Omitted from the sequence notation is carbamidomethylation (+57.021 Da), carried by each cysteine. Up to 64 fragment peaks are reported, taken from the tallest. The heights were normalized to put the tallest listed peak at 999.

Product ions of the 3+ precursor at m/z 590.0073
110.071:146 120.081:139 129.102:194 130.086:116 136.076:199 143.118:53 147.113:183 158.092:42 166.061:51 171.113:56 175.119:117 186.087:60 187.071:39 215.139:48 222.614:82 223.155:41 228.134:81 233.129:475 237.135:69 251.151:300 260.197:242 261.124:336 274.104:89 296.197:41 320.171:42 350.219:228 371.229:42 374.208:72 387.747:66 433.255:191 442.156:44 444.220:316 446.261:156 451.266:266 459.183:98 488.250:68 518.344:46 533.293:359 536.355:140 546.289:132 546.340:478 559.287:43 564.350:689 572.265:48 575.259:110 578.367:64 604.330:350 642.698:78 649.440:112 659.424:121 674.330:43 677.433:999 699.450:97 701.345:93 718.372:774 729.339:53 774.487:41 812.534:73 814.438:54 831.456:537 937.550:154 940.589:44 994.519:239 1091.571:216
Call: LHVTLIPYLNASGELK
Est. probability: 0.99
Modifications: none | Chemical formula: C82H134N20O23 | Matched intensity: 84% | Order taken from the database: L1-H2, G13-E14
Fragment annotation:
147.113	y1
260.197	y2
446.261	y4
533.293	y5
604.330	y6
718.372	y7
831.456	y8
994.519	y9
1091.571	y10
546.289	y10 2+
251.151	b2
350.219	b3
451.266	b4
564.350	b5
677.433	b6
774.487	b7
387.747	b7 2+
937.550	b8
129.102	y1-H2O
130.086	y1-NH3
371.229	y3-H2O
701.345	y7-NH3
433.255	b4-H2O
546.340	b5-H2O
659.424	b6-H2O
223.155	a2
536.355	a5
649.440	a6
158.092	int(NA-CO)
186.087	int(NA)
187.071	int(GE)
215.139	int(TL)
228.134	int(LN)
233.129	int(PY-CO)
237.135	int(HV)
261.124	int(PY)
274.104	int(SGE)
374.208	int(IPY)
488.250	int(PYLN)
559.287	int(PYLNA)
110.071	immonium H
136.076	immonium Y

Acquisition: Peptides were produced with trypsin as the protease. Acquisition details: instrument Orbitrap Exploris 480, fragmentation HCD.